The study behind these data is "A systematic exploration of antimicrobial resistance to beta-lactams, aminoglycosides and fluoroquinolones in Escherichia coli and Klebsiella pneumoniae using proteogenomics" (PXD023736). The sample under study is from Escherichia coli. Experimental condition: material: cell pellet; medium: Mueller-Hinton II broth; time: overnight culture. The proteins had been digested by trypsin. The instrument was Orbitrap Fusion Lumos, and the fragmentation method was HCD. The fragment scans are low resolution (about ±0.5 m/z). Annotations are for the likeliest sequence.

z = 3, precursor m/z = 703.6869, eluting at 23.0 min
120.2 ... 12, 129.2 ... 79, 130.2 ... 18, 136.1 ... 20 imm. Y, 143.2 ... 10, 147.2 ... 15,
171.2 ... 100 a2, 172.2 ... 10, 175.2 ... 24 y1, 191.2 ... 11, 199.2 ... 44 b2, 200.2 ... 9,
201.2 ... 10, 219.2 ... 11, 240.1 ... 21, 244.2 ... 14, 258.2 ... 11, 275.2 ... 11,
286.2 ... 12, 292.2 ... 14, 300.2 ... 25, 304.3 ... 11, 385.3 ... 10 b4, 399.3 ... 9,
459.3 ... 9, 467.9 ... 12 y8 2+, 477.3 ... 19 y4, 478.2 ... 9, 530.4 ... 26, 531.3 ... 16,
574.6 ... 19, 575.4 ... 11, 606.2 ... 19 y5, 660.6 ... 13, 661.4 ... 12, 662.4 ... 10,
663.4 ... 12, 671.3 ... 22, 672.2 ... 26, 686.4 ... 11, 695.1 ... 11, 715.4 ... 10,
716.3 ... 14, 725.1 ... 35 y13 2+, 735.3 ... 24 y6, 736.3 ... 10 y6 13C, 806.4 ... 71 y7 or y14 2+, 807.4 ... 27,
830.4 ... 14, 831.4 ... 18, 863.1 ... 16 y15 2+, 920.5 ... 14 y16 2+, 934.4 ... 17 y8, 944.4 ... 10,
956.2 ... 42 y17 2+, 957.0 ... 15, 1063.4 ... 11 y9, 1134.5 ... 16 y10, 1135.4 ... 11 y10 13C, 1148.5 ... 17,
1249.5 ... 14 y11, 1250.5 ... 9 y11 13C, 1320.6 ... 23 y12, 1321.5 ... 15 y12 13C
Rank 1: VVADLYKADAEKAEETSNR
Probability correct: 0.99
Also possible: none
Mods: none
Theoretical neutral mass: 2108.0386 Da
Mass error: +0.1 ppm
Backbone bonds with an ion: 13 of 18
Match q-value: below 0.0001
Protein's organism: Escherichia coli
Neutral mass: 2108.039 Da
Residues the ladder does not order: L5-Y6, K12-A13, T16-N18